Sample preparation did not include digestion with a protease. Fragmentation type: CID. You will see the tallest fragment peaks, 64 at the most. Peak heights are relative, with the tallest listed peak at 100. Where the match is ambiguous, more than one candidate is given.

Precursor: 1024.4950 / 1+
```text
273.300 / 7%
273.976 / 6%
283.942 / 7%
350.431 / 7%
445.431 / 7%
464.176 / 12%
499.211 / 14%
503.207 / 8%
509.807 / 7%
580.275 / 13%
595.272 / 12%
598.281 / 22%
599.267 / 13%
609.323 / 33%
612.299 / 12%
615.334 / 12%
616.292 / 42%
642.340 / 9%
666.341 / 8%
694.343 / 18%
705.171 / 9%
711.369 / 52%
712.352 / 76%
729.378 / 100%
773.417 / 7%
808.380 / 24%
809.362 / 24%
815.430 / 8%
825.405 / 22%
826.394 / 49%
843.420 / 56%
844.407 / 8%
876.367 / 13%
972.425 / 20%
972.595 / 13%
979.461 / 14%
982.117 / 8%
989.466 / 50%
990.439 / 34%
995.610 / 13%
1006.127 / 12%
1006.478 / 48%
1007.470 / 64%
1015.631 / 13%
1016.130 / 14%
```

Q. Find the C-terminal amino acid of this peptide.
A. Tyrosine, written Y.

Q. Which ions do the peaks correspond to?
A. [(609.32, "y5"), (503.21, "b5"), (616.29, "b6"), (729.38, "b7"), (843.42, "b8"), (598.28, "b6-H2O"), (599.27, "b6-NH3"), (711.37, "b7-H2O"), (712.35, "b7-NH3"), (825.41, "b8-H2O"), (826.39, "b8-NH3"), (815.43, "a8"), (1006.48, "prec-H2O"), (1007.47, "prec-NH3")]

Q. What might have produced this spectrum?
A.
#1 NSDVSLLNY	confident